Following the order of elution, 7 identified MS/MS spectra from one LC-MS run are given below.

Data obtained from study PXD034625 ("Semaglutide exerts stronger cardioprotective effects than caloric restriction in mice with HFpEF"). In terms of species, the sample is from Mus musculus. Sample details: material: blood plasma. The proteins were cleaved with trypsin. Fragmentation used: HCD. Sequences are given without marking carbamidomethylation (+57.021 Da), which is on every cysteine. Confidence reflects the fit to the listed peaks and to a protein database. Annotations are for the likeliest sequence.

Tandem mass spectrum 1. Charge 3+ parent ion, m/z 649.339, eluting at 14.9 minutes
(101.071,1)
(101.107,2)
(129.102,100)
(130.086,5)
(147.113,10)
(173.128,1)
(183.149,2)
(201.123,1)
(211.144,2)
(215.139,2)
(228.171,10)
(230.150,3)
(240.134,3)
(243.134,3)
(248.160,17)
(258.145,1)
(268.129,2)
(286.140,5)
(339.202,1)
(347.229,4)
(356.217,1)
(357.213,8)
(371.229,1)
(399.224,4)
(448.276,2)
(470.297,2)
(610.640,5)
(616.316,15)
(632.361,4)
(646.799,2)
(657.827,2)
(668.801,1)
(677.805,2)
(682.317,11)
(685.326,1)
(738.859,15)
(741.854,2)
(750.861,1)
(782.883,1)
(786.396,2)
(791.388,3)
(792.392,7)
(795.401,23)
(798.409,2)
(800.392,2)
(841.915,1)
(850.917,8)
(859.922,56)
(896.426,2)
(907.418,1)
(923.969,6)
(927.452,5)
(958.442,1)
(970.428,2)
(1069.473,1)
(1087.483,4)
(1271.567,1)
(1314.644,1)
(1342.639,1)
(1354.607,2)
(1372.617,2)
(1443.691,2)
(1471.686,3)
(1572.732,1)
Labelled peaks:
* 147.113 = y1+
* 248.160 = y2+
* 347.229 = y3+
* 448.276 = y4+
* 632.361 = y6+
* 792.392 = y7+
* 907.418 = y8+
* 646.799 = y11++
* 682.317 = y12++
* 738.859 = y13++
* 795.401 = y14++
* 859.922 = y15++
* 923.969 = y16++
* 616.316 = y16+++
* 228.171 = b2+
* 357.213 = b3+
* 470.297 = b4+
* 1314.644 = b11+
* 657.827 = b11++
* 800.392 = b14++
* 129.102 = y1-H2O+
* 130.086 = y1-NH3+
* 230.150 = y2-H2O+
* 786.396 = y14-H2O++
* 850.917 = y15-H2O++
* 211.144 = b2-NH3+
* 339.202 = b3-H2O+
* 791.388 = b14-H2O++
* 173.128 = int. TV-CO
* 201.123 = int. TV
* 215.139 = int. EL-CO
* 240.134 = int. KE-H2O
* 243.134 = int. EL
* 258.145 = int. KE
* 268.129 = int. PST-H2O
* 286.140 = int. PST
* 356.217 = int. ELL
* 371.229 = int. KEL
* 101.107 = immonium K
Peptide matches:
- VKELLANRDDCPSTVTK - 99%
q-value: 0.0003 | Order taken from the database: N7-D9, P12-S13

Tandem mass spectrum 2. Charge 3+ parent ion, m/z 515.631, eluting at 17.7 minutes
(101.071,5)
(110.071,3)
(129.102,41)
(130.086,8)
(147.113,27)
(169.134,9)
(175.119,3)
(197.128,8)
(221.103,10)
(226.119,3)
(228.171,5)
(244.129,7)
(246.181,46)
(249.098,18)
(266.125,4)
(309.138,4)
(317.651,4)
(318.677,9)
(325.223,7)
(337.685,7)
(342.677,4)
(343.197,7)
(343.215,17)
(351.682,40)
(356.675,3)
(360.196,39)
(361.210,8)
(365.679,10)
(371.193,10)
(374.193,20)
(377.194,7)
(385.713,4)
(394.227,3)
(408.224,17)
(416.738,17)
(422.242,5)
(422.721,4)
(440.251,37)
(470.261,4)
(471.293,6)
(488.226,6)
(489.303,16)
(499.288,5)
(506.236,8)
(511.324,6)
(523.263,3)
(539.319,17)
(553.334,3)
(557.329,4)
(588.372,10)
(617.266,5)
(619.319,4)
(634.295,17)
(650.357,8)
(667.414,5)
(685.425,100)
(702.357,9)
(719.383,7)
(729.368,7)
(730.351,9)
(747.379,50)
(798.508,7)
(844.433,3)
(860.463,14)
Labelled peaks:
* 147.113 = y1+
* 246.181 = y2+
* 361.210 = y3+
* 489.303 = y4+
* 588.372 = y5+
* 685.425 = y6+
* 343.215 = y6++
* 798.508 = y7+
* 249.098 = b2+
* 377.194 = b3+
* 506.236 = b4+
* 634.295 = b5+
* 317.651 = b5++
* 747.379 = b6+
* 374.193 = b6++
* 860.463 = b7+
* 650.357 = b11++
* 129.102 = y1-H2O+
* 130.086 = y1-NH3+
* 228.171 = y2-H2O+
* 343.197 = y3-H2O+
* 471.293 = y4-H2O+
* 667.414 = y6-H2O+
* 511.324 = y9-H2O++
* 488.226 = b4-H2O+
* 617.266 = b5-NH3+
* 309.138 = b5-NH3++
* 729.368 = b6-H2O+
* 730.351 = b6-NH3+
* 365.679 = b6-NH3++
* 470.261 = b8-H2O++
* 221.103 = a2+
* 719.383 = a6+
* 169.134 = int. PV-CO
* 197.128 = int. PV
* 244.129 = int. KD
* 325.223 = int. PVK
* 371.193 = int. EQL
* 440.251 = int. PVKD
* 499.288 = int. KEQL
* 523.263 = int. HKEQ
* 539.319 = int. PVKDV
* 101.071 = immonium Q
* 110.071 = immonium H
Peptide matches:
- [-17.0265]-QHKEQLLPVKDVK - 99%
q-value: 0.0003 | Order taken from the database: Q1-H2

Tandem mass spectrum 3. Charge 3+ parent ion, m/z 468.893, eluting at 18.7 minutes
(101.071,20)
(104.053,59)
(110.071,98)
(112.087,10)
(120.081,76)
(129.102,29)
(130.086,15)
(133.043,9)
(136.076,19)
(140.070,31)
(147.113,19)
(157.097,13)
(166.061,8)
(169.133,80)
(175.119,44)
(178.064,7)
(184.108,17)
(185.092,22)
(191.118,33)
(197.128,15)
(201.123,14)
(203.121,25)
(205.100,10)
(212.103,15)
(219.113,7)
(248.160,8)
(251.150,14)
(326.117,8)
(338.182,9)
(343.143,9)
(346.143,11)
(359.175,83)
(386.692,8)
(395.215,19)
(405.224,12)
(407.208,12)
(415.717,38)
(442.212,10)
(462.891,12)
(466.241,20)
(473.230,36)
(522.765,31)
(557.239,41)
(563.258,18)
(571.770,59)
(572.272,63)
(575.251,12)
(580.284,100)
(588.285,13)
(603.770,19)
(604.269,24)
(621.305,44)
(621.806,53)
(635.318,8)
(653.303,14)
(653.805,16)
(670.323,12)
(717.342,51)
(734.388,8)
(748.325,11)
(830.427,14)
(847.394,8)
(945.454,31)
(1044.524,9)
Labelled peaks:
* 175.119 = y1+
* 338.182 = y2+
* 466.241 = y3+
* 580.284 = y4+
* 717.342 = y5+
* 359.175 = y5++
* 830.427 = y6+
* 415.717 = y6++
* 945.454 = y7+
* 473.230 = y7++
* 1044.524 = y8+
* 522.765 = y8++
* 588.285 = y9++
* 575.251 = b5+
* 563.258 = y4-NH3+
* 407.208 = y6-NH3++
* 212.103 = b2-H2O+
* 343.143 = b3-H2O+
* 442.212 = b4-H2O+
* 557.239 = b5-H2O+
* 670.323 = b6-H2O+
* 101.071 = a1+
* 462.891 = p-H2O+++
* 251.150 = int. LH
* 346.143 = int. MVD
* 104.053 = immonium M
* 110.071 = immonium H
* 112.087 = immonium R-NH3
* 136.076 = immonium Y
Peptide matches:
- QTMVDLHNQYR - 99%
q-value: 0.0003 | Order taken from the database: Q1-T2

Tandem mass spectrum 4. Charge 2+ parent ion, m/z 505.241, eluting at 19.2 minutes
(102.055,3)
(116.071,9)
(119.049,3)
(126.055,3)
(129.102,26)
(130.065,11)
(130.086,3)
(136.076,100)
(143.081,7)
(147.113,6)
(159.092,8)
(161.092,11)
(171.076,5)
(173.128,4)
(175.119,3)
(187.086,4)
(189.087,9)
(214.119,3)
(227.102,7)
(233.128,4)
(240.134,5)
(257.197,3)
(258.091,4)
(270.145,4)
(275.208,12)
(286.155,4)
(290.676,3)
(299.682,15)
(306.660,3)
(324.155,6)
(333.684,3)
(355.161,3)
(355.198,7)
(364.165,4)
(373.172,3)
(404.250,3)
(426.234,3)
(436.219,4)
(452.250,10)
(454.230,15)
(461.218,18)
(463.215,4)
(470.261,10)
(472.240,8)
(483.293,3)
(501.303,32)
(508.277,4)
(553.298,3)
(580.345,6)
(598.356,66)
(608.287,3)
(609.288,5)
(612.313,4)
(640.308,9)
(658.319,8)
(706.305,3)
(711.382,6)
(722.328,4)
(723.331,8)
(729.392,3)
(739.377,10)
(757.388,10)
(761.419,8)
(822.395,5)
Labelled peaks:
* 147.113 = y1+
* 364.165 = y3+
* 461.218 = y4+
* 608.287 = y5+
* 722.328 = y6+
* 189.087 = b2+
* 129.102 = y1-H2O+
* 130.086 = y1-NH3+
* 171.076 = b2-H2O+
* 270.145 = b3-H2O+
* 161.092 = a2+
Peptide matches:
- STVNFPCGK - 90%
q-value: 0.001 | Order taken from the database: S1-T2, C7-G8

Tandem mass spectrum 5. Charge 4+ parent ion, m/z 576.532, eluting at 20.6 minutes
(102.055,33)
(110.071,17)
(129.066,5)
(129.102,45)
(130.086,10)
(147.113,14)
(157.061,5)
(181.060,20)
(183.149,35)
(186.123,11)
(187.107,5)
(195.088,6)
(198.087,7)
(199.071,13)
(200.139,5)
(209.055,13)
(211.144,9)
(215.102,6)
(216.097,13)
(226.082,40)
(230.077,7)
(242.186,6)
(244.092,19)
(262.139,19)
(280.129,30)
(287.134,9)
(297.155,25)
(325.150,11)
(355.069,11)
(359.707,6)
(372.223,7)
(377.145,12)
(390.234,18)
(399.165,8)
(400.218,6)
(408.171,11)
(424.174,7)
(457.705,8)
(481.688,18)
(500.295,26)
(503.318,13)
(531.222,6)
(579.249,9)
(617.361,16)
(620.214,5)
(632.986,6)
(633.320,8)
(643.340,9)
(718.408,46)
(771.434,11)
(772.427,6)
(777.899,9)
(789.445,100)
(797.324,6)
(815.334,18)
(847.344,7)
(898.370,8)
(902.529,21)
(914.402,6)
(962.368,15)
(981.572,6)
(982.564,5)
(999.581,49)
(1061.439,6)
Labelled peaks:
* 147.113 = y1+
* 262.139 = y2+
* 390.234 = y3+
* 503.318 = y4+
* 617.361 = y5+
* 718.408 = y6+
* 359.707 = y6++
* 789.445 = y7+
* 902.529 = y8+
* 999.581 = y9+
* 500.295 = y9++
* 244.092 = b2+
* 579.249 = b10++
* 129.102 = y1-H2O+
* 130.086 = y1-NH3+
* 372.223 = y3-H2O+
* 187.107 = y3-NH3++
* 771.434 = y7-H2O+
* 981.572 = y9-H2O+
* 982.564 = y9-NH3+
* 226.082 = b2-H2O+
* 325.150 = b3-H2O+
* 102.055 = a1+
* 216.097 = a2+
* 183.149 = int. PL-CO
* 211.144 = int. PL
* 215.102 = int. VD
* 230.077 = int. DN
* 242.186 = int. LK
* 287.134 = int. ATN
* 400.218 = int. LATN
* 110.071 = immonium H
Peptide matches:
- ENVDNLHTSM[+15.9949]M[+15.9949]PLATNLKDK - 98%
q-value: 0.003 | Order taken from the database: E1-N2, V3-M10

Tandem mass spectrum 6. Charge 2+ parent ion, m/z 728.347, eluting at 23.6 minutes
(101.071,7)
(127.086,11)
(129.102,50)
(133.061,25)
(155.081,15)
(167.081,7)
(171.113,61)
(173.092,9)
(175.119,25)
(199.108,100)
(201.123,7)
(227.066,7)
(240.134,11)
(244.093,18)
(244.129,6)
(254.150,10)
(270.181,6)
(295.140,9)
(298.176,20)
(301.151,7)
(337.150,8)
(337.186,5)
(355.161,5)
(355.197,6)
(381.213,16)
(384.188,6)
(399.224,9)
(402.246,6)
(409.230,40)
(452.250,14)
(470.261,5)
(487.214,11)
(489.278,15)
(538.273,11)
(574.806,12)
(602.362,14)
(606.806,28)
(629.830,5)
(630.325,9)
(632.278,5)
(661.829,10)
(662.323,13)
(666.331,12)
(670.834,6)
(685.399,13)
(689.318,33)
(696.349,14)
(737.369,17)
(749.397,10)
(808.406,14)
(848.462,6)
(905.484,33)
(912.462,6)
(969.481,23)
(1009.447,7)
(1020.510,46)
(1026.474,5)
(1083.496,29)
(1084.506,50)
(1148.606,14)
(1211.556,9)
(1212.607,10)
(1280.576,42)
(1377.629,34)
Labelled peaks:
* 175.119 = y1+
* 402.246 = y3+
* 489.278 = y4+
* 602.362 = y5+
* 749.397 = y6+
* 912.462 = y7+
* 969.481 = y8+
* 1084.506 = y9+
* 1212.607 = y10+
* 606.806 = y10++
* 670.834 = y11++
* 244.093 = b2+
* 487.214 = b4+
* 685.399 = y6-CH4SO+
* 848.462 = y7-CH4SO+
* 905.484 = y8-CH4SO+
* 1020.510 = y9-CH4SO+
* 1148.606 = y10-CH4SO+
* 574.806 = y10-CH4SO++
* 661.829 = y11-H2O++
* 662.323 = y11-NH3++
* 227.066 = b2-NH3+
* 355.161 = b3-NH3+
* 696.349 = p-CH4SO++
* 301.151 = int. KDG
* 101.071 = immonium Q
Peptide matches:
- DQKDGYM[+15.9949]LSLNR - 99%
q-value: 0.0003 | Order taken from the database: L10-N11

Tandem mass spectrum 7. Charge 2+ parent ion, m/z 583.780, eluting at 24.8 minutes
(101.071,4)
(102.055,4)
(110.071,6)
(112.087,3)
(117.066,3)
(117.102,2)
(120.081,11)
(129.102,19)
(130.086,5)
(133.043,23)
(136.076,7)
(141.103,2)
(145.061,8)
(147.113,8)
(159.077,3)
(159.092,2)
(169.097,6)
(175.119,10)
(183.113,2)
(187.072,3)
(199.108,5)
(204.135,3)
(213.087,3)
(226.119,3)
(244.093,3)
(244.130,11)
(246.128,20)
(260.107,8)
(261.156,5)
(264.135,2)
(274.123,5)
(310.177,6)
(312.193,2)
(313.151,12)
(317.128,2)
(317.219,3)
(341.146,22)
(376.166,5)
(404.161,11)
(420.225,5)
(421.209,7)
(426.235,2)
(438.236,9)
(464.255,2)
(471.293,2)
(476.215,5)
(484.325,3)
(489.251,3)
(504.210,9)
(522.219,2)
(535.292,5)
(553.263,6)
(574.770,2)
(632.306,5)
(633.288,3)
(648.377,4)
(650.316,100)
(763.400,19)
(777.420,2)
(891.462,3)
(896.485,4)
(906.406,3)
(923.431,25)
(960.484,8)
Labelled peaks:
* 147.113 = y1+
* 310.177 = y2+
* 438.236 = y3+
* 553.263 = y4+
* 650.316 = y5+
* 763.400 = y6+
* 923.431 = y7+
* 145.061 = b2+
* 244.130 = b3+
* 404.161 = b4+
* 129.102 = y1-H2O+
* 130.086 = y1-NH3+
* 420.225 = y3-H2O+
* 421.209 = y3-NH3+
* 632.306 = y5-H2O+
* 633.288 = y5-NH3+
* 906.406 = y7-NH3+
* 226.119 = b3-H2O+
* 117.066 = a2+
* 376.166 = a4+
* 574.770 = p-H2O++
* 213.087 = int. PD
* 244.093 = int. DQ
* 246.128 = int. CI-CO
* 260.107 = int. VC
* 274.123 = int. CI
* 317.128 = int. GVC
* 341.146 = int. PDQ
* 504.210 = int. PDQY
* 101.071 = immonium Q
* 133.043 = immonium C(cam)
* 136.076 = immonium Y
Peptide matches:
- SGVCIPDQYK - 99%
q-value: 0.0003 | Order taken from the database: S1-G2